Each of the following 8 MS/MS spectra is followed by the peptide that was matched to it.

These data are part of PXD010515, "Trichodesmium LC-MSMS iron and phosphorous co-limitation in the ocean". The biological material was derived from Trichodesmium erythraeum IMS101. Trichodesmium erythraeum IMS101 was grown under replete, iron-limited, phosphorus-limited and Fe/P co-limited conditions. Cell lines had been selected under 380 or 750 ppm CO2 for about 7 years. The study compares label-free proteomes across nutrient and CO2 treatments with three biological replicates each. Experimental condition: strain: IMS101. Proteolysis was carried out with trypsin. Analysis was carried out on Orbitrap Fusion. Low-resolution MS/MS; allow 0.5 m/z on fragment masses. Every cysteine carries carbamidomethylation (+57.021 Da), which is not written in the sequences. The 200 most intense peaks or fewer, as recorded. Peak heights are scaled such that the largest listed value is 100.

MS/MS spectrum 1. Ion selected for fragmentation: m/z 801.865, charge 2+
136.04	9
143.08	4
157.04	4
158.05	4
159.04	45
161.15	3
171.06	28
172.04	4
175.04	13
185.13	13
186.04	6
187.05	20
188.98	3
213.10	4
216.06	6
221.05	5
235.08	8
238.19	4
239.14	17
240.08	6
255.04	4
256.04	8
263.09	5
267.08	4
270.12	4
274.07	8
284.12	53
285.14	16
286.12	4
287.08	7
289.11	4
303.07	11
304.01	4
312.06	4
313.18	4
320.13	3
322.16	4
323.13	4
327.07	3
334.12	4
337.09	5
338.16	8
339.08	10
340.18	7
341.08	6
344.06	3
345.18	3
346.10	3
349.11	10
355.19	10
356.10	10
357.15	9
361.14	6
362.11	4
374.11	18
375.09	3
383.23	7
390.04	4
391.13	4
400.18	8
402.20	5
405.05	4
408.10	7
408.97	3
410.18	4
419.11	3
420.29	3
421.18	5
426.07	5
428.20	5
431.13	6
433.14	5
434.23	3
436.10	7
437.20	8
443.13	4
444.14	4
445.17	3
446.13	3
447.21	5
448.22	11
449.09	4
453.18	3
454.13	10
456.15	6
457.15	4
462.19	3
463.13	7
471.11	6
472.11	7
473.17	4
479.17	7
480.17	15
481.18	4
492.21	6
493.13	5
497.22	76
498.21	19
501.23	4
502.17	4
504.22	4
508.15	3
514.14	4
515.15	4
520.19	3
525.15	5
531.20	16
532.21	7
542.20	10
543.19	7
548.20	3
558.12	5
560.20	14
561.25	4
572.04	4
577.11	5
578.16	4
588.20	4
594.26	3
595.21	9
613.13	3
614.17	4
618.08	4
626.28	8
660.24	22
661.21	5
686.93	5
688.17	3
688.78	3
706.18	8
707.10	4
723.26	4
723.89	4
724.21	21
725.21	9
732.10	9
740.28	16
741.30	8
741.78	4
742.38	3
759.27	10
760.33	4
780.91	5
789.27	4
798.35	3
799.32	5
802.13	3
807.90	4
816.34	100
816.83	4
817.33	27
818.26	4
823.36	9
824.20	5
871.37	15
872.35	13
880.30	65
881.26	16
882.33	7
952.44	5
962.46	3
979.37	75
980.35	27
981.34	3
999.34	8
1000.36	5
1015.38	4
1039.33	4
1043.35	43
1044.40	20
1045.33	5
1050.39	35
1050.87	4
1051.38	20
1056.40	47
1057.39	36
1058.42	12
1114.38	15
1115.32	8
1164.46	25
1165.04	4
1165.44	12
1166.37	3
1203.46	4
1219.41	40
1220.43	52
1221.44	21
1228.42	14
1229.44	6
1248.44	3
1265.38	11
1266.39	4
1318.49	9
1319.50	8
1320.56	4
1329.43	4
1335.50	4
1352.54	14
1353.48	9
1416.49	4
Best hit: SVSTNAYGVEM(+15.99)SWR
Confidence: high
Share of listed intensity explained: 19% | Bonds covered: 12 of 13
Fragment annotation: {"880.30": "y7", "1043.35": "y8", "724.21": "y5", "187.05": "b2", "1044.40": "y8 isotope", "881.26": "y7 isotope", "1114.38": "y9", "560.20": "b6", "1228.42": "y10", "175.04": "y1", "448.22": "y3", "542.20": "b6-H2O", "725.21": "y5 isotope", "595.21": "y4", "823.36": "y6", "136.04": "Y immonium", "1115.32": "y9 isotope", "706.18": "b7-NH3 or y5-H2O", "274.07": "b3", "256.04": "b3-H2O", "472.11": "b5-NH3", "471.11": "b5-H2O", "361.14": "y2", "1229.44": "y10 isotope", "824.20": "y6 isotope", "723.26": "b7", "1416.49": "y12", "449.09": "y3 isotope", "561.25": "b6 isotope", "1329.43": "y11"}

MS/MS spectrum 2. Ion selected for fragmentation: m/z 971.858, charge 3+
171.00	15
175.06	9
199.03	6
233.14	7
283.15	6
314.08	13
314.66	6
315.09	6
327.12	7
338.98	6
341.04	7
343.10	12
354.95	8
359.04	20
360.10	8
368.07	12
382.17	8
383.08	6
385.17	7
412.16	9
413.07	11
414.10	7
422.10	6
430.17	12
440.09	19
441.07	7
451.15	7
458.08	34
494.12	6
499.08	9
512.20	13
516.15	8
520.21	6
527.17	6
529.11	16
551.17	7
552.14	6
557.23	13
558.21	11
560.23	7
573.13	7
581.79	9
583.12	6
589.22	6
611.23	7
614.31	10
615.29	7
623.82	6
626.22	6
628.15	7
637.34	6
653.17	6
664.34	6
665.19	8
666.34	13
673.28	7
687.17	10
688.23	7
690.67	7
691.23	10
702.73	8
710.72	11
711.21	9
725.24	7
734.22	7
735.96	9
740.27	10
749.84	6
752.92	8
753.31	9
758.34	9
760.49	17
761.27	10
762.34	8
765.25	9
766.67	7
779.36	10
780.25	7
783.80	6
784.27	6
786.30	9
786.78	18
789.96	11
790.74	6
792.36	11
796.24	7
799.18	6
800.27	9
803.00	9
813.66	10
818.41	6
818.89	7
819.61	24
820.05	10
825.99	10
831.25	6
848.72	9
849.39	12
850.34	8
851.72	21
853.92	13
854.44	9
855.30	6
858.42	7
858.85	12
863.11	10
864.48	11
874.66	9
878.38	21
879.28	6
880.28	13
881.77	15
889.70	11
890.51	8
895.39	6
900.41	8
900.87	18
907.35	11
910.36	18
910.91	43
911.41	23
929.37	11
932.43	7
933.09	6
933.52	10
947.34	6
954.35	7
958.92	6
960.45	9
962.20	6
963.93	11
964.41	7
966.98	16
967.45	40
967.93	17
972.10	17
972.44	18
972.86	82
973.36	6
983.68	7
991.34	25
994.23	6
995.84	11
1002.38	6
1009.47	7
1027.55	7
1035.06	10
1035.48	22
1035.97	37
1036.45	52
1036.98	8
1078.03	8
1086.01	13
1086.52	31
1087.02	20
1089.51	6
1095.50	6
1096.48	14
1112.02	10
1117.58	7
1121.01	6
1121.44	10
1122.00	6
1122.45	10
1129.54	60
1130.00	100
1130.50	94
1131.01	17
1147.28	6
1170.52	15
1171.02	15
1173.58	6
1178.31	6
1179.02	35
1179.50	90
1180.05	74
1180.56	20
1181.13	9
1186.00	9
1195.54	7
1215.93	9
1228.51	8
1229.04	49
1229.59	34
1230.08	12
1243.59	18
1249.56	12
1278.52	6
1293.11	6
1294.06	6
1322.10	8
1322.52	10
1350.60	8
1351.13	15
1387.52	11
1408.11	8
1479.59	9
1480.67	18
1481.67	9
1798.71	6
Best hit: VDGGEVVSTHIIARPHENLEYVLPIR
Confidence: fairly high
Share of listed intensity explained: 21% | Bonds covered: 15 of 25
Fragment annotation: {"1130.00": "y19²⁺", "1179.50": "y20²⁺", "1229.04": "y21²⁺", "910.91": "y15²⁺", "967.45": "y16²⁺", "1035.97": "y17²⁺", "458.08": "b5", "1086.52": "y18²⁺", "440.09": "b5-H2O", "760.49": "y6", "881.77": "y23³⁺", "853.92": "y14²⁺", "557.23": "b6", "889.70": "y7", "175.06": "y1", "1350.60": "y24²⁺", "441.07": "b5-H2O isotope", "385.17": "y3", "818.41": "y13²⁺"}

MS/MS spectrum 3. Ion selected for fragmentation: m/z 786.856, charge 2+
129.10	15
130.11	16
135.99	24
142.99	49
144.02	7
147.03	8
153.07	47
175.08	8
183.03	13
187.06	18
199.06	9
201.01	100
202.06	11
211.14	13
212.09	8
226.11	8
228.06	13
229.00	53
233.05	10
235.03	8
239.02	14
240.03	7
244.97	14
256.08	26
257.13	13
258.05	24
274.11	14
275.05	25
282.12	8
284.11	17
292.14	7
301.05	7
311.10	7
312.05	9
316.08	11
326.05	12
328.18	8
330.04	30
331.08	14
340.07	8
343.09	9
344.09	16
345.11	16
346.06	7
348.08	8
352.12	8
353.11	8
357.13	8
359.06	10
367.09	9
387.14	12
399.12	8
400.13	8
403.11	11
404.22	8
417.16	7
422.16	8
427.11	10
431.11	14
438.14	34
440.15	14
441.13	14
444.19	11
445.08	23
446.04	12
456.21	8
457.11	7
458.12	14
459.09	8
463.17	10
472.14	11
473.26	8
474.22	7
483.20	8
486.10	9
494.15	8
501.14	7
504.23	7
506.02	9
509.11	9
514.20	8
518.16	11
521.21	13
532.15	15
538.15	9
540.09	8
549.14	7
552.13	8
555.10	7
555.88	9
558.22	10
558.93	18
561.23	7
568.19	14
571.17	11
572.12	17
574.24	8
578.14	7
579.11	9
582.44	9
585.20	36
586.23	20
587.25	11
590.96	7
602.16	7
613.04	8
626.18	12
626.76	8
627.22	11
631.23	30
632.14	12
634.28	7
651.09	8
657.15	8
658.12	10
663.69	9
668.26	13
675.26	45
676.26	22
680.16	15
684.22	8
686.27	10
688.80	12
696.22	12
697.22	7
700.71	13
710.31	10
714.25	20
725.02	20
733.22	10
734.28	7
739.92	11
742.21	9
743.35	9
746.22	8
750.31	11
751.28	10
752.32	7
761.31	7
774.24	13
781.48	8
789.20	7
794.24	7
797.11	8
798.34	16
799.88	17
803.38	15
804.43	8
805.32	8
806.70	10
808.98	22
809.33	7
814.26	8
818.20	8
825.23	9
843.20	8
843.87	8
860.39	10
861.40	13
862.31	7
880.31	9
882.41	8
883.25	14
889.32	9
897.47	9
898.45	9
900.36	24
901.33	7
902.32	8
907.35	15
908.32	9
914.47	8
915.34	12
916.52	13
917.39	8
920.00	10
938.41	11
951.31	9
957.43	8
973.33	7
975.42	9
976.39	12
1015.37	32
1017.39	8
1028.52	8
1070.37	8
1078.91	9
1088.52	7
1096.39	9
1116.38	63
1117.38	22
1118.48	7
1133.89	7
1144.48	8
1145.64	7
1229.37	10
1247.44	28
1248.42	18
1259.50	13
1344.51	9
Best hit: DLPMTDWEFYQK
Confidence: high
Share of listed intensity explained: 22% | Bonds covered: 10 of 11
Fragment annotation: {"201.01": "a2", "1116.38": "y8", "229.00": "b2", "585.20": "y4", "438.14": "y3", "1015.37": "y7", "1247.44": "y9", "275.05": "y2", "135.99": "Y immonium", "900.36": "y6", "258.05": "y2-NH3", "714.25": "y5", "1248.42": "y9 isotope", "568.19": "y4-NH3", "696.22": "y5-H2O", "326.05": "b3", "558.22": "b5", "1344.51": "y10", "147.03": "y1", "540.09": "b5-H2O", "457.11": "b4", "901.33": "y6 isotope"}

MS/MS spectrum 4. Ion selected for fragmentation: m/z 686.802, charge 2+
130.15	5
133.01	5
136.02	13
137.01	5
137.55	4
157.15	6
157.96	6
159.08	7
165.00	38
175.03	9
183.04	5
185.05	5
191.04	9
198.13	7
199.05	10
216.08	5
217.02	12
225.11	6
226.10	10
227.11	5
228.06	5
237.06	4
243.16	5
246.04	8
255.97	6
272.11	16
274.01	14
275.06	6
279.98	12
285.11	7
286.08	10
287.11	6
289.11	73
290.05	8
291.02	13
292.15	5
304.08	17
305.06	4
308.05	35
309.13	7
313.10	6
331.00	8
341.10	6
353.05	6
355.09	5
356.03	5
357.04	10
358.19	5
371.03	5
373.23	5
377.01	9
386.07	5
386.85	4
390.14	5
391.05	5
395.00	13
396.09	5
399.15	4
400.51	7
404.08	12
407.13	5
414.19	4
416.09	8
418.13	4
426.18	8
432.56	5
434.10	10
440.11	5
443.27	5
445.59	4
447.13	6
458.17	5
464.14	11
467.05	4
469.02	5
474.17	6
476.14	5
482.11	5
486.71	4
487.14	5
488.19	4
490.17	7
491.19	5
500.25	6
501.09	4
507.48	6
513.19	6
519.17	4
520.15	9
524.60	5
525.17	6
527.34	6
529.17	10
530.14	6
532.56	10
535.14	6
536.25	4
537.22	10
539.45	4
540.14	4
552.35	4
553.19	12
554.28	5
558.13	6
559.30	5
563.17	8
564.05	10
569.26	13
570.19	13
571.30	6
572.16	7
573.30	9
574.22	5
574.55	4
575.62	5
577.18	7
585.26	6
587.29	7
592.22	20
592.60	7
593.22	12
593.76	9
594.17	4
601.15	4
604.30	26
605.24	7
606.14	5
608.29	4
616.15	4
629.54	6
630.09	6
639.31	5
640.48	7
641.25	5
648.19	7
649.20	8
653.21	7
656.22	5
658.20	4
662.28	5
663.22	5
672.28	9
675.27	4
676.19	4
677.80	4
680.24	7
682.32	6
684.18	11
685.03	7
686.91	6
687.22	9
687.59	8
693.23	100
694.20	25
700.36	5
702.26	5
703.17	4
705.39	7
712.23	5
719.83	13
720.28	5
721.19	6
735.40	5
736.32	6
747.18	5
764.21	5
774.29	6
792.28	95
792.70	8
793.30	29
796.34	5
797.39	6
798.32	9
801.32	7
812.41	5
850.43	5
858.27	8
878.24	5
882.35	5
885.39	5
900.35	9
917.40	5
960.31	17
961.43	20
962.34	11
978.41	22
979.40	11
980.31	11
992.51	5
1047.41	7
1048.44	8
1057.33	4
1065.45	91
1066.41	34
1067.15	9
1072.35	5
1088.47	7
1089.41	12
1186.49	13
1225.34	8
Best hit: FCSWVTSTDNR
Confidence: high
Share of listed intensity explained: 36% | Bonds covered: 8 of 10
Fragment annotation: {"693.23": "y6", "792.28": "y7", "1065.45": "y9", "289.11": "y2", "308.05": "b2", "1066.41": "y9 isotope", "694.20": "y6 isotope", "978.41": "y8", "961.43": "y8-NH3", "592.22": "y5", "272.11": "y2-NH3", "395.00": "b3", "279.98": "a2", "553.19": "a4", "404.08": "y3", "979.40": "y8 isotope", "962.34": "y8-NH3 isotope", "175.03": "y1", "377.01": "b3-H2O", "1048.44": "y9-NH3", "563.17": "b4-H2O", "680.24": "b5", "1047.41": "y9-H2O", "159.08": "W immonium", "774.29": "y7-H2O", "396.09": "b3 isotope", "487.14": "y4-H2O", "675.27": "y6-H2O"}

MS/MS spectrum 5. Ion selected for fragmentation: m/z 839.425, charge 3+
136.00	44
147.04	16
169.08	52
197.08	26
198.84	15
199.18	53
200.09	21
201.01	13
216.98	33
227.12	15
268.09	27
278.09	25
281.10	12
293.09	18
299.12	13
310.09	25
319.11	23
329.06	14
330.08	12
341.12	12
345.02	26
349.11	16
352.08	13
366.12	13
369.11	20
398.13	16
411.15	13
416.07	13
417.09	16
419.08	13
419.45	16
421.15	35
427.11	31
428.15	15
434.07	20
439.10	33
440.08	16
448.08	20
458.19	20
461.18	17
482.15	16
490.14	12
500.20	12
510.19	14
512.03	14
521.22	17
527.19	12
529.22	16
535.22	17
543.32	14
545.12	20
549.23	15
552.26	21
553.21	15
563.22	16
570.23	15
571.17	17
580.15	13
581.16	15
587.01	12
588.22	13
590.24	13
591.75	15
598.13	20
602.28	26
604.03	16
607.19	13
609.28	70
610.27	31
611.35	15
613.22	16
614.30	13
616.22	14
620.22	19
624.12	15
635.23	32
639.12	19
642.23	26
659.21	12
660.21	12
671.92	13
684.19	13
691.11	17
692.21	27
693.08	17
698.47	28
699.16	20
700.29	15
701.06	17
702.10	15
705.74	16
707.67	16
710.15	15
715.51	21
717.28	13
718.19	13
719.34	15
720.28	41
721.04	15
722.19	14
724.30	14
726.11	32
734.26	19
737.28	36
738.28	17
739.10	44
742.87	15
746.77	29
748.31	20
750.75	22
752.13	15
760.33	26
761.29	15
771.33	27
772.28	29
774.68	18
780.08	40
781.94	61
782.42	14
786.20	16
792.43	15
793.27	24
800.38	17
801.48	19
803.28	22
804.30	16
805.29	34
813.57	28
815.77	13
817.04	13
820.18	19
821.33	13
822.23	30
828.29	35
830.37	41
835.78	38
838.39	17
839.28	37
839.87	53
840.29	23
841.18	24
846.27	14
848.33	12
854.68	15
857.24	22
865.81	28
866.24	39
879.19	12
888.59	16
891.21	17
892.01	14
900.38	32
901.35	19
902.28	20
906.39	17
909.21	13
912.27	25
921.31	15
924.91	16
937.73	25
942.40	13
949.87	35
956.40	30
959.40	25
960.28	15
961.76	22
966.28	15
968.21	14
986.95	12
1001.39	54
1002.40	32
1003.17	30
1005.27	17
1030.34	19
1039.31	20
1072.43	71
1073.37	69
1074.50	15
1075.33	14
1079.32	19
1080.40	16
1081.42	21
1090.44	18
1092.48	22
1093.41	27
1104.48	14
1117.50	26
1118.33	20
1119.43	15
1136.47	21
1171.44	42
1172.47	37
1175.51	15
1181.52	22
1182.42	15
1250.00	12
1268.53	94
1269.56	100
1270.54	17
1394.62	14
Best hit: LLAESQEYNSLPVATYQGIEYK
Confidence: high
Share of listed intensity explained: 20% | Bonds covered: 15 of 21
Fragment annotation: {"1268.53": "y11", "1072.43": "y9", "609.28": "y5", "1001.39": "y8", "199.18": "a2", "136.00": "Y immonium", "1171.44": "y10", "1172.47": "y10 isotope", "737.28": "y6", "439.10": "y3", "900.38": "y7", "1002.40": "y8 isotope", "635.23": "y11²⁺", "427.11": "b4", "610.27": "y5 isotope", "771.33": "b7", "642.23": "b6", "310.09": "y2", "552.26": "y4", "901.35": "y7 isotope", "293.09": "y2-NH3", "535.22": "y4-NH3", "738.28": "y6 isotope", "147.04": "y1", "227.12": "b2"}

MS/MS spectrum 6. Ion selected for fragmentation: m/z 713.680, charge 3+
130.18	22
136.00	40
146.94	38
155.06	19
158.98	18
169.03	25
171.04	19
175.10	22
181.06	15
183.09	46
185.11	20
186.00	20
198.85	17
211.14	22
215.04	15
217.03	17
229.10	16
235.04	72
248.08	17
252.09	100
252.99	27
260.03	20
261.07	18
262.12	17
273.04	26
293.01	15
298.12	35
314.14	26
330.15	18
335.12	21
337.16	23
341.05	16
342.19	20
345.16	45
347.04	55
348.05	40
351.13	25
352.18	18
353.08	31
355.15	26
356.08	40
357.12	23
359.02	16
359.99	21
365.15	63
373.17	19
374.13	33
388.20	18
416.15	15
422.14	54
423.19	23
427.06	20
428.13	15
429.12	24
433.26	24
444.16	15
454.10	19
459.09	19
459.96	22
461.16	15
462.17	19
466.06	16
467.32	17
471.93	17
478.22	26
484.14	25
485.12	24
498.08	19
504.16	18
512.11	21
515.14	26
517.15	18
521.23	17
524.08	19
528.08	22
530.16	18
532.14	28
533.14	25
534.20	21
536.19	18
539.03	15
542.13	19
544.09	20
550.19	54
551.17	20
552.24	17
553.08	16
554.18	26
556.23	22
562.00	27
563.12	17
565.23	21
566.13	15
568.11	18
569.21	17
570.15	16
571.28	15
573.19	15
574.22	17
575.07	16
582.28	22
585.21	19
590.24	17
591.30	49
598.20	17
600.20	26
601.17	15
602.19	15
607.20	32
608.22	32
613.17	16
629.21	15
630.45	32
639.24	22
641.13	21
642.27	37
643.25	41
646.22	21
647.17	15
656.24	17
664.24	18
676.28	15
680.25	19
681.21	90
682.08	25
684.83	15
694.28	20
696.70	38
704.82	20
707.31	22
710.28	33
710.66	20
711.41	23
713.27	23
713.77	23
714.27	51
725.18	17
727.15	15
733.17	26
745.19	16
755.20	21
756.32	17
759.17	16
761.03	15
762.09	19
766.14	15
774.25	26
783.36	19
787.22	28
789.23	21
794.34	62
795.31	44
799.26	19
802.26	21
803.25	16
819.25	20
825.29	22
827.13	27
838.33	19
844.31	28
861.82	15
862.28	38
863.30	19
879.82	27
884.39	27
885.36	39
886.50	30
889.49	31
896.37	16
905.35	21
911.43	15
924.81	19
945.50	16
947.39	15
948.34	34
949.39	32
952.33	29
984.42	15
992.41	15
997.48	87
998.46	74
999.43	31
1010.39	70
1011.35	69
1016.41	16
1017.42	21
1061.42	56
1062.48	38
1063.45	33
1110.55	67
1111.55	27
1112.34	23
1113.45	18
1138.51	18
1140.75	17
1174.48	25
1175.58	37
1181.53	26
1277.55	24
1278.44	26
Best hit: SGQSPIYEPGLSELMQSSTK
Confidence: high
Share of listed intensity explained: 15% | Bonds covered: 12 of 19
Fragment annotation: {"681.21": "y6", "1010.39": "y9", "794.34": "y7", "422.14": "y4", "550.19": "y5", "136.00": "Y immonium", "146.94": "y1", "862.28": "b8", "844.31": "b8-H2O", "273.04": "b3", "682.08": "y6 isotope", "1277.55": "y12", "639.24": "y12²⁺", "335.12": "y3", "565.23": "b11²⁺", "905.35": "y8-H2O", "359.99": "b4", "551.17": "y5 isotope", "863.30": "b8 isotope", "664.24": "y6-NH3 or b13-H2O²⁺", "248.08": "y2", "1016.41": "b10", "992.41": "y9-H2O"}

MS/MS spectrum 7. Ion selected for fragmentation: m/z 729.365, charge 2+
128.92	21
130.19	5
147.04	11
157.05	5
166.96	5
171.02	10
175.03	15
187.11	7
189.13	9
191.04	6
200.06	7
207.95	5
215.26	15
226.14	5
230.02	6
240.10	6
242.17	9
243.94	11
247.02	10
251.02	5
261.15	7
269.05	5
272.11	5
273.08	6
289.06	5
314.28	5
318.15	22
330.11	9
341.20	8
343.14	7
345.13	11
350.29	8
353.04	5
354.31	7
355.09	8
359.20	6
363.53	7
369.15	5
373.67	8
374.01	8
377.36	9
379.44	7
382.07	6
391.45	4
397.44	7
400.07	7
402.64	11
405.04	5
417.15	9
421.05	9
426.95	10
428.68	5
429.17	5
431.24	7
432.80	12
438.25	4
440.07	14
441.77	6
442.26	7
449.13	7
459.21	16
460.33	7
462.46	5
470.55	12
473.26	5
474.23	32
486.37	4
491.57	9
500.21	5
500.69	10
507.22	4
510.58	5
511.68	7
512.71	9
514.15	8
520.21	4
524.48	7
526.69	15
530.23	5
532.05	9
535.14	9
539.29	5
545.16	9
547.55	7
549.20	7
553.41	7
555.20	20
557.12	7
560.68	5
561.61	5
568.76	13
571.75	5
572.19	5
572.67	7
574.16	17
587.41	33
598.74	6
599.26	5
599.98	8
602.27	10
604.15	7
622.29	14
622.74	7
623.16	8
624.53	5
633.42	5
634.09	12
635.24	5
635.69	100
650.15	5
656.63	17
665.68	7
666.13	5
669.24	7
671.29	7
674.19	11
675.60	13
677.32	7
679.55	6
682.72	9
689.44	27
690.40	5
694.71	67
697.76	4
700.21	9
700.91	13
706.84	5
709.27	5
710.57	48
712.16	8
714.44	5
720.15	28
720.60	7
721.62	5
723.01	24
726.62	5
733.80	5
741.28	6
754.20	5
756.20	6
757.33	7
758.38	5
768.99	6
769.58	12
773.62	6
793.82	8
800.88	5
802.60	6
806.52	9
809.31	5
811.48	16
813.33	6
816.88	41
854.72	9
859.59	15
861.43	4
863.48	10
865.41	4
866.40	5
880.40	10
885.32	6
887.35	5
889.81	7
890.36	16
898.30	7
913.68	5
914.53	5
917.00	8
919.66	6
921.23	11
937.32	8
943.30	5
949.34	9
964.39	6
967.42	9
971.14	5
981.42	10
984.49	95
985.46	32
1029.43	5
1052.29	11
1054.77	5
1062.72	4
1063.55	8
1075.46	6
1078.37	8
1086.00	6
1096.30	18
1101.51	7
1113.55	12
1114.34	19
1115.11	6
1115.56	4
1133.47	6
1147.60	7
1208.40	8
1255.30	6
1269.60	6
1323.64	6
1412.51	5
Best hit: SEKEPELADAVNR
Confidence: fairly high
Share of listed intensity explained: 15% | Bonds covered: 9 of 12
Fragment annotation: {"984.49": "y9", "474.23": "b4", "985.46": "y9 isotope", "574.16": "y5", "459.21": "y4", "175.03": "y1", "1113.55": "y10", "345.13": "b3", "981.42": "b9-H2O", "967.42": "y9-NH3", "189.13": "a2", "700.21": "b6", "460.33": "y4 isotope", "813.33": "b7", "866.40": "b8-H2O", "157.05": "y1-H2O", "272.11": "y2-NH3", "887.35": "y8", "289.06": "y2"}

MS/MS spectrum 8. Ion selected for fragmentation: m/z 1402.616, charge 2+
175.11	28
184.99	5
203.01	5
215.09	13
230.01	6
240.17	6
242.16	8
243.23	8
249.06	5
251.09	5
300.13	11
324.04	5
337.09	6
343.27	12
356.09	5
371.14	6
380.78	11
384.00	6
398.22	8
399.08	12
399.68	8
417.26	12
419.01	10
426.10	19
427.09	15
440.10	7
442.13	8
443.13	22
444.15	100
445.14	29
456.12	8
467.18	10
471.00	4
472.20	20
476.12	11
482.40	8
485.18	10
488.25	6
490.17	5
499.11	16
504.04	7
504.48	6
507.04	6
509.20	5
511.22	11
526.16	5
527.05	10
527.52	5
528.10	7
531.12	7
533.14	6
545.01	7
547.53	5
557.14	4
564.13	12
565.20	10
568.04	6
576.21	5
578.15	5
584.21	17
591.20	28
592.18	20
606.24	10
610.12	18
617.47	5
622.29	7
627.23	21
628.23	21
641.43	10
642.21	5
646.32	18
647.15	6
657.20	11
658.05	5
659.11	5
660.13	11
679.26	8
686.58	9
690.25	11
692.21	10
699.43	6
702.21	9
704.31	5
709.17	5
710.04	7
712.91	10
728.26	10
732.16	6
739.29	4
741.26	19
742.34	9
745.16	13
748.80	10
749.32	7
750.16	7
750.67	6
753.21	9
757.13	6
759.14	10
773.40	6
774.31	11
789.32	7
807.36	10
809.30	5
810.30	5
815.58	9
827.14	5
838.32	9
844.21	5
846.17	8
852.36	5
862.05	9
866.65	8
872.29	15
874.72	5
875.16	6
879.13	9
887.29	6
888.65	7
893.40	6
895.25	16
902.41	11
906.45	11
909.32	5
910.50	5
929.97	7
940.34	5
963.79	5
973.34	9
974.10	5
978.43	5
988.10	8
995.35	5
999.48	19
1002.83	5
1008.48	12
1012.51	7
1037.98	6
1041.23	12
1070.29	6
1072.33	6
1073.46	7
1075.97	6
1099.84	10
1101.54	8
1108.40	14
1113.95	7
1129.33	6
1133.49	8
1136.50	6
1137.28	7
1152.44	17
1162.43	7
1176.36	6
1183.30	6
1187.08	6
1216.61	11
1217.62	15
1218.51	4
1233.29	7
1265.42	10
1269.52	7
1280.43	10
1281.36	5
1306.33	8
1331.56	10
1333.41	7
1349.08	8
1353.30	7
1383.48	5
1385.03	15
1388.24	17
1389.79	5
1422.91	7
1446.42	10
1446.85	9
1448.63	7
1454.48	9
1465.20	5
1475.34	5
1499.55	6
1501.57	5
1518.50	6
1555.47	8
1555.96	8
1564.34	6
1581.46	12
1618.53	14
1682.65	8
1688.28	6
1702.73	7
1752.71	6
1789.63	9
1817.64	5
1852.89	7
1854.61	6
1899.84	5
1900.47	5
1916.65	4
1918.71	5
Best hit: TTDVTGAIESFTADDGSVAEM(+15.99)VM(+15.99)PGDR
Confidence: fairly high
Share of listed intensity explained: 21% | Bonds covered: 10 of 26
Fragment annotation: {"444.15": "y4", "445.14": "y4 isotope", "175.11": "y1 or a2", "591.20": "y5", "741.26": "b8-H2O", "426.10": "y4-H2O", "646.32": "b7", "1581.46": "y15 or b16", "417.26": "b4", "399.08": "b4-H2O", "300.13": "b3-H2O", "690.25": "y6", "1280.43": "y12", "759.14": "b8", "742.34": "b8-H2O isotope", "1682.65": "y16", "1136.50": "y10", "647.15": "b7 isotope", "490.17": "a5", "1899.84": "y18-NH3", "184.99": "b2-H2O", "1281.36": "y12 isotope", "203.01": "b2", "557.14": "b6-H2O"}